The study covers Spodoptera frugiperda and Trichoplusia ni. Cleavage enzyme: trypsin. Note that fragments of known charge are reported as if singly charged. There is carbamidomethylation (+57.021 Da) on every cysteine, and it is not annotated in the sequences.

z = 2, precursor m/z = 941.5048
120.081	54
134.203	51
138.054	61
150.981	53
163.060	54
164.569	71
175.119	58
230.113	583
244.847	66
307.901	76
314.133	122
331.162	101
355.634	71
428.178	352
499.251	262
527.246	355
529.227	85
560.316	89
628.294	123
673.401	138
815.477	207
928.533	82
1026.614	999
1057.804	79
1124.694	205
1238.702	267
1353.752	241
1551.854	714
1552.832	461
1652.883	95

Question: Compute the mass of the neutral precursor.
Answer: Neutral mass: 1880.995 Da; formula: (m/z − 1.00728) × 2.

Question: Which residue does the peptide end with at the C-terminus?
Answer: Arginine, i.e. R.

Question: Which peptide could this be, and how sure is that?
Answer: TQTPTDNVPLAAIQGISR
Confidence: 99%
Alternatives: -

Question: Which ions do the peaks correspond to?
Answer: 175.119: y1+ | 230.113: b2+ | 314.133: b3-NH3+ | 331.162: b3+ | 428.178: internal PTDN | 527.246: internal PTDNV | 560.316: y5+ | 673.401: y6+ | 815.477: y8+ | 1124.694: y11+ | 1353.752: y13+ | 1551.854: y15+ | 1652.883: y16+

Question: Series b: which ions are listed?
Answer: b2 and b3.

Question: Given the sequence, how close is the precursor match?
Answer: By calculation the m/z is 941.5051, which means an error of -0.3 ppm.